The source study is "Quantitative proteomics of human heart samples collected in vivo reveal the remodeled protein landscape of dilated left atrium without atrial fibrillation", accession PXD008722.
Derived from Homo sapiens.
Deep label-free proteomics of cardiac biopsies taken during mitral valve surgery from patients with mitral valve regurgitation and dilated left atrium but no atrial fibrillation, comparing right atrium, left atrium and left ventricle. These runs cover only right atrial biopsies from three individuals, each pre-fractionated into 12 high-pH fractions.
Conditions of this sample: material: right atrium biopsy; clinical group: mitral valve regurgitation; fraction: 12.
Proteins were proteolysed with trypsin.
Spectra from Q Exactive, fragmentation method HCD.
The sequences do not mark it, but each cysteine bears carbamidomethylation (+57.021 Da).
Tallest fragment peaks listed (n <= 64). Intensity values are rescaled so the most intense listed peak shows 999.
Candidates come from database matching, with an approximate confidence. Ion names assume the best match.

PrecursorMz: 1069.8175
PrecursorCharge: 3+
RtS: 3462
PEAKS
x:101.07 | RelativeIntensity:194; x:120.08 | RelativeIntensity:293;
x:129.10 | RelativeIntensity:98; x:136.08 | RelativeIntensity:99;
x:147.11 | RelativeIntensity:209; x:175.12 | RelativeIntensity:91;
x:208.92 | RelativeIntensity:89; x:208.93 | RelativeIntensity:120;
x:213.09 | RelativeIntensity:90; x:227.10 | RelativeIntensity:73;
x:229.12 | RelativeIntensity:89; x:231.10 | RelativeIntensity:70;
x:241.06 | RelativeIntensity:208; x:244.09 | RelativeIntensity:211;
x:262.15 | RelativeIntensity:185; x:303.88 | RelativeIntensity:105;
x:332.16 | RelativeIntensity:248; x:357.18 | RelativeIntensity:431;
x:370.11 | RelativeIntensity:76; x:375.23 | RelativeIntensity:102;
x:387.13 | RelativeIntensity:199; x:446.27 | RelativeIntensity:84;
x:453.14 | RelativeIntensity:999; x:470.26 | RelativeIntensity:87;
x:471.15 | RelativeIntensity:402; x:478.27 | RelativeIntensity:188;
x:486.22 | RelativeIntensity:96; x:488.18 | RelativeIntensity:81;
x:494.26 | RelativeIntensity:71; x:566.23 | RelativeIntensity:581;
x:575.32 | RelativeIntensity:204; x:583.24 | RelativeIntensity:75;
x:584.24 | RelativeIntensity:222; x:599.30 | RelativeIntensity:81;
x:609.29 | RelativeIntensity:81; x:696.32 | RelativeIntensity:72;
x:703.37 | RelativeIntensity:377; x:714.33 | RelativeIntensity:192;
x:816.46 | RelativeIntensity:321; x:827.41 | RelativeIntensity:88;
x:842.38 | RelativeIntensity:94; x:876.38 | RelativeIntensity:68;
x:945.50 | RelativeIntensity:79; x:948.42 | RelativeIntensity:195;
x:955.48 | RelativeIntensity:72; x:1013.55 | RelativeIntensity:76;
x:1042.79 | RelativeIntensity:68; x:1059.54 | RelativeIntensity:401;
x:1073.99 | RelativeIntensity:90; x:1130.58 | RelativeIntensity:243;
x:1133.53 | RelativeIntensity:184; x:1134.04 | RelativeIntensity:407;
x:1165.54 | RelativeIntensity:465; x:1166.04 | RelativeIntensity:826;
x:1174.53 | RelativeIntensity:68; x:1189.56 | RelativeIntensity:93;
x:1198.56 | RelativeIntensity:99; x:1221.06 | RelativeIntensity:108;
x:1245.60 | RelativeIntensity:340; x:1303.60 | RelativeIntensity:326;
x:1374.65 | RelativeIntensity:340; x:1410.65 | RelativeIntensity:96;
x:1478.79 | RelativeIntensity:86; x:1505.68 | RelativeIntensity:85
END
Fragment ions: {"175.12": "y1+", "262.15": "y2+", "375.23": "y3+", "446.27": "y4+", "575.32": "y5+", "703.37": "y6+", "816.46": "y7+", "945.50": "y8+", "1059.54": "y9+", "1130.58": "y10+", "1245.60": "y11+", "1374.65": "y12+", "1505.68": "y13+", "229.12": "b2+", "357.18": "b3+", "470.26": "b4+", "599.30": "b5+", "714.33": "b6+", "827.41": "b7+", "955.48": "b8+", "1198.56": "b10+", "696.32": "b6-H2O+", "486.22": "int(DQIE)", "101.07": "Imm-Q"}
Best match: IDQIEDLQDQLEDM(+15.99)MEDANEIQEALSR
Est. probability: 0.75
Could also be: IDQIEDLQDQLEDMM(+15.99)EDANEIQEALSR (0.25)
Source protein: Charged multivesicular body protein 5 (CHMP5, Q9NZZ3)
Protein positions: 125-151